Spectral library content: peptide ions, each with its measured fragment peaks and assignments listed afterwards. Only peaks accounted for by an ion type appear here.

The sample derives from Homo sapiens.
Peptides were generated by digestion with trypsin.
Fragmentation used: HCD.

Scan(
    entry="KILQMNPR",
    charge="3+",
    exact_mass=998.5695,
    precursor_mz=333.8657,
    peaks=[(112.09, 2, "imm(R-NH3)"), (136.59, 6, "y2++"), (157.11, 2, "y1-H2O"), (158.09, 4, "y1-NH3"), (175.12, 42, "y1"), (199.18, 2, "internal IL-CO"), (214.19, 2, "a2"), (224.18, 1, "b2-H2O"), (225.16, 3, "b2-NH3"), (227.18, 2, "internal IL"), (242.15, 12, "internal LQ"), (242.19, 4, "b2"), (246.09, 3, "internal MN"), (254.16, 3, "y2-H2O"), (255.15, 20, "y2-NH3"), (272.17, 100, "y2"), (327.28, 6, "a3"), (337.26, 3, "b3-H2O"), (355.27, 10, "b3"), (369.19, 10, "y3-NH3"), (373.20, 2, "internal LQM"), (386.22, 35, "y3"), (466.31, 11, "b4-NH3"), (483.33, 7, "b4"), (517.26, 19, "y4"), (597.34, 2, "b5-NH3"), (614.37, 3, "b5")]
)
Certainty: 0.99

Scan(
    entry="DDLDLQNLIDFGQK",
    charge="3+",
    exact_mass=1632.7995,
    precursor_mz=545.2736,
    peaks=[(120.08, 4, "imm(F)"), (129.10, 5, "y1-H2O"), (147.11, 5, "y1"), (200.14, 7, "internal NL-CO"), (201.12, 19, "internal DL-CO"), (203.07, 17, "a2"), (228.13, 6, "internal NL"), (229.12, 29, "internal DL"), (231.06, 32, "b2"), (235.11, 19, "internal DF-CO"), (242.15, 9, "internal LQ"), (243.11, 6, "internal QN"), (258.14, 10, "y2-NH3"), (263.10, 9, "internal DF"), (332.19, 31, "y3"), (344.14, 18, "b3"), (356.19, 8, "internal LQN"), (459.17, 44, "b4"), (479.26, 85, "y4"), (572.25, 11, "b5"), (577.26, 6, "y5-NH3"), (594.29, 100, "y5"), (707.37, 80, "y6"), (814.36, 6, "b7"), (820.45, 5, "y7"), (934.51, 7, "y8")]
)
Certainty: 0.99

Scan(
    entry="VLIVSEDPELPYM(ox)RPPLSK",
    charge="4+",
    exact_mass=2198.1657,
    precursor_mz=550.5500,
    peaks=[(129.10, 30, "y1-H2O"), (130.09, 21, "y1-NH3"), (136.08, 28, "imm(Y)"), (147.11, 34, "y1"), (185.16, 86, "a2"), (213.16, 90, "b2"), (234.15, 18, "y2"), (326.24, 41, "b3"), (332.11, 22, "internal SED"), (340.19, 27, "internal PEL"), (342.13, 18, "internal EDP"), (425.31, 14, "b4"), (431.18, 14, "internal VSED"), (481.93, 24, "y12+++"), (520.80, 64, "y9-CH4SO++"), (541.34, 16, "y5"), (552.80, 100, "y9++"), (609.34, 38, "y10++"), (665.35, 18, "y11-NH3++"), (722.39, 27, "y12++"), (756.41, 13, "b7"), (780.47, 17, "y7-CH4SO"), (844.47, 13, "y7"), (943.53, 16, "y8-CH4SO"), (1007.53, 14, "y8"), (1040.59, 42, "y9-CH4SO"), (1104.59, 43, "y9")]
)
Certainty: 0.90

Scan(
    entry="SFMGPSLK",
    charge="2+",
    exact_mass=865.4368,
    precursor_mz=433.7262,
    peaks=[(120.08, 10, "imm(F)"), (129.10, 1, "y1-H2O"), (147.11, 1, "y1"), (207.11, 100, "a2"), (235.11, 23, "b2"), (260.20, 2, "y2"), (355.20, 1, "internal GPSL"), (426.27, 1, "y4-H2O"), (444.28, 7, "y4"), (483.29, 2, "y5-H2O"), (501.30, 30, "y5"), (614.33, 2, "y6-H2O"), (632.35, 70, "y6")]
)
Certainty: 0.99

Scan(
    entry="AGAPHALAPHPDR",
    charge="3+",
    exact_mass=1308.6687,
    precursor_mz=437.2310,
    peaks=[(101.07, 10, "a2"), (110.07, 86, "imm(H)"), (112.09, 10, "imm(R-NH3)"), (129.07, 34, "b2"), (157.13, 9, "internal AL-CO"), (175.12, 50, "y1"), (185.13, 9, "internal AL"), (200.10, 9, "b3"), (207.12, 20, "internal PH-CO"), (209.10, 15, "internal HA"), (235.12, 62, "internal PH"), (262.63, 4, "y4++"), (306.16, 8, "internal APH"), (311.16, 18, "y5++"), (346.68, 7, "y6++"), (370.17, 5, "y3-NH3"), (370.87, 67, "y10+++"), (387.20, 100, "y3"), (393.22, 4, "internal HALA"), (393.72, 7, "b9++"), (403.22, 4, "y7++"), (413.55, 7, "y12+++"), (419.24, 4, "internal PHAL"), (434.22, 4, "b5"), (490.28, 20, "internal PHALA"), (505.25, 4, "b6"), (507.27, 26, "y9++"), (524.26, 12, "y4"), (555.79, 10, "y10++"), (618.34, 9, "b7"), (621.31, 37, "y5"), (689.37, 26, "b8"), (692.35, 17, "y6"), (805.43, 13, "y7"), (876.47, 16, "y8")]
)
Certainty: 0.99